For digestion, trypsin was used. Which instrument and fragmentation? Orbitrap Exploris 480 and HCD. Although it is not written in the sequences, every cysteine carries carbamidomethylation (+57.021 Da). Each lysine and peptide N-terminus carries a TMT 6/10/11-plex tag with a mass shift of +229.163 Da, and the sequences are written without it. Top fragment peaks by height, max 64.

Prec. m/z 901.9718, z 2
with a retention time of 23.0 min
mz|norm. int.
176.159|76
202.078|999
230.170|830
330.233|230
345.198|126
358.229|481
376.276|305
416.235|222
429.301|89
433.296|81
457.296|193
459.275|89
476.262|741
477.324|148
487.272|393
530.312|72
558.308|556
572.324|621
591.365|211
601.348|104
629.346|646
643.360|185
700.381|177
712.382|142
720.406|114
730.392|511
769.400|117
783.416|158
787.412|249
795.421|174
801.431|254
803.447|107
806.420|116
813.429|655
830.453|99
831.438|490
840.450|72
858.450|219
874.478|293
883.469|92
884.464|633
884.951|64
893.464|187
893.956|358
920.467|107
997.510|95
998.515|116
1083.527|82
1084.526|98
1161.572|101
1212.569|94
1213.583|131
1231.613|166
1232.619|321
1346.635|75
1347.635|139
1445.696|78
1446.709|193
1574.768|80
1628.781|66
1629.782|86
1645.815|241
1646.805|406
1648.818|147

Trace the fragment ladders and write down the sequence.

The uncharged mass of the precursor at m/z 901.9718 (2+) is 1801.929 Da.

With water plus a proton (19.018) as the starting point, the y ladder from the C-terminus reads:
y1 376.276: +357.258 = K(+229.16)
y2 477.324: +101.048 = T
y3 591.365: +114.041 = N
y4 720.406: +129.041 = E
y5 883.469: +163.063 = Y
y6 997.510: +114.041 = N
y8 1231.613: +234.103 = a gap consistent with A + Y, or F + S, or H + P
y9 1346.635: +115.022 = D
y10 1445.696: +99.061 = V
Spacing between the final y ion and MH+: 357.24 = Q with the terminal +229.16

b ladder from the N-terminus, baseline proton = 1.007:
b1 358.229: +357.222 = Q with the terminal +229.16
b2 457.296: +99.067 = V
b3 572.324: +115.028 = D
b4 643.360: +71.036 = A
b5 806.420: +163.060 = Y
b6 920.467: +114.047 = N
b7 1083.527: +163.060 = Y
b8 1212.569: +129.042 = E
Remaining mass between the last b ion and MH+ - H2O: 572.36 = an unassigned stretch

We match the spectrum to QVDAYNYENTK, calculated mass 1801.925 Da.

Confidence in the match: secure
Assigned peaks:
- y1 +K, 376.276
- y2 +T, 477.324
- y3 +N, 591.365
- y4 +E, 720.406
- y5 +Y, 883.469
- y6 +N, 997.510
- y8 +AY, 1231.613
- y9 +D, 1346.635
- y10 +V, 1445.696
- b1 +Q, 358.229
- b2 +V, 457.296
- b3 +D, 572.324
- b4 +A, 643.360
- b5 +Y, 806.420
- b6 +N, 920.467
- b7 +Y, 1083.527
- b8 +E, 1212.569
- a1, 330.233
- a2, 429.301
- prec-NH3++, 893.464
- whole tag, 230.170
- y6 isotope, 998.515
- b7 isotope, 1084.526
- b8 isotope, 1213.583